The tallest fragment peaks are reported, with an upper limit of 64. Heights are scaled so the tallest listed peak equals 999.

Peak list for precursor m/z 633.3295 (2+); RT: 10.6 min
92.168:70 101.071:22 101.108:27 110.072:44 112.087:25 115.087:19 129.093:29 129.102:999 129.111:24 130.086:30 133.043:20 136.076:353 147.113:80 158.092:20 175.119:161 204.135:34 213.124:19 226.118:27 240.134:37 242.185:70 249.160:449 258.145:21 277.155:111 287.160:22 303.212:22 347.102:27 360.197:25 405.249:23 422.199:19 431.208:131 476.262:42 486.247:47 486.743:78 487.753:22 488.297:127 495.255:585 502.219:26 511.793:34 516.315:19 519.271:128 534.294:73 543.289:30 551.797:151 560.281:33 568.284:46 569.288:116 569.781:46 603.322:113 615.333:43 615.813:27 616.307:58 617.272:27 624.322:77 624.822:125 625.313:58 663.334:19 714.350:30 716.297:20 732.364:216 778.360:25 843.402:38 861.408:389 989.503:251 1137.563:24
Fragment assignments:
- y1, 147.113
- y2, 303.212
- y4, 488.297
- y5, 603.322
- y6, 732.364
- y7, 861.408
- y7++, 431.208
- y8, 989.503
- y8++, 495.255
- y9++, 551.797
- b2, 277.155
- b3, 405.249
- b4, 534.294
- b5, 663.334
- b6, 778.360
- b9++, 560.281
- y1-H2O, 129.102
- y1-NH3, 130.086
- y6-H2O, 714.350
- y7-H2O, 843.402
- y7-H2O++, 422.199
- y8-H2O++, 486.247
- y8-NH3++, 486.743
- y9-NH3++, 543.289
- a2, 249.160
- p-H2O++, 624.322
- p-NH3++, 624.822
- int. KE-H2O, 240.134
- int. LK, 242.185
- int. KE, 258.145
- Imm-K, 101.108
- Imm-R-NH3, 112.087
- Imm-Y, 136.076
Sequences that fit:
  YLKEEDANRK - 99%
Modified residues: none
Elemental formula: C54H88N16O19
Theoretical neutral mass: 1264.6412 Da
Explained intensity: 79%
Bonds covered: 8 of 9
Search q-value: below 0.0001
Protein: Cell adhesion molecule 2 (Cadm2, Q8BLQ9)
Species: Mus musculus
Precursor neutral mass: 1264.644 Da
Stretches of unproven order: A7-N8

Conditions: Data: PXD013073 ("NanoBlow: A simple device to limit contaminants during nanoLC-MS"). The sample was prepared from Mus musculus. Sample conditions: material: brain tryptic digest; dose: 100 ng peptide injected. Digestion of the proteins employed trypsin. The measurements used Q Exactive as the mass spectrometer and HCD for fragmentation.